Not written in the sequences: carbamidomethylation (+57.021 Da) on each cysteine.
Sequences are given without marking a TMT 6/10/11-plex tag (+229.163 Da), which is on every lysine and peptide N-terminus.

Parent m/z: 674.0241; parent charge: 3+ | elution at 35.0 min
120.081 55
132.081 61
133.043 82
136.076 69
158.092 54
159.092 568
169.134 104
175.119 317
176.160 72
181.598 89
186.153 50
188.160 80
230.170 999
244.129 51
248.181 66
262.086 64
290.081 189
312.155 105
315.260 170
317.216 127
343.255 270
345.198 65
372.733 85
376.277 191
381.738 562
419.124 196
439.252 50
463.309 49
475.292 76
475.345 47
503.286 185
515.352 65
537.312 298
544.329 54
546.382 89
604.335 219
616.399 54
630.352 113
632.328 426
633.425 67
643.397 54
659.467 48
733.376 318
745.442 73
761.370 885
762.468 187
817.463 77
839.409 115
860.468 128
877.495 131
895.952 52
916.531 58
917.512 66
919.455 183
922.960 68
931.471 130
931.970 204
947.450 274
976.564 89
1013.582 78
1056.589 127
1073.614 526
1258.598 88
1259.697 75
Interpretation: LCEEWPVDETKR (confidence 99%)
PTMs: only the fixed ones; Elemental formula: C83[13C]8H144N20[15N]2O27S; Theoretical neutral mass: 2019.0501 Da; Mass error: +0.2 ppm; Intensity explained: 81%; Backbone bonds with an ion: 10 of 11; Neutral mass: 2019.050 Da; Stretches of unproven order: T10-K11
Annotated peaks: 175.12 [y1], 633.43 [y3], 317.22 [y3^2+], 762.47 [y4], 381.74 [y4^2+], 877.50 [y5], 439.25 [y5^2+], 976.56 [y6], 1073.61 [y7], 537.31 [y7^2+], 1259.70 [y8], 630.35 [y8^2+], 839.41 [y11^2+], 343.26 [b1], 503.29 [b2], 632.33 [b3], 761.37 [b4], 947.45 [b5], 1258.60 [b8], 158.09 [y1-17], 515.35 [y2-17], 616.40 [y3-17], 745.44 [y4-17], 372.73 [y4-18^2+], 860.47 [y5-17], 1056.59 [y7-17], 315.26 [a1], 475.29 [a2], 604.34 [a3], 733.38 [a4], 919.46 [a5], 262.09 [int CE-28], 290.08 [int CE], 312.16 [int PVD], 419.12 [int CEE], 133.04 [Imm-C(cam)], 159.09 [Imm-W], 230.17 [intact tag]

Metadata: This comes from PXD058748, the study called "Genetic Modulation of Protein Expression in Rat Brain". Origin (species): Rattus norvegicus. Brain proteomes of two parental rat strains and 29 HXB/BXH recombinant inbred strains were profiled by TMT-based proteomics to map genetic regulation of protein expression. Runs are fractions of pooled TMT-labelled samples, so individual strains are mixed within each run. Recorded for this sample: material: whole brain. The peptides result from digestion with trypsin. The fragmentation method was HCD, and the measurements were made on Orbitrap Fusion.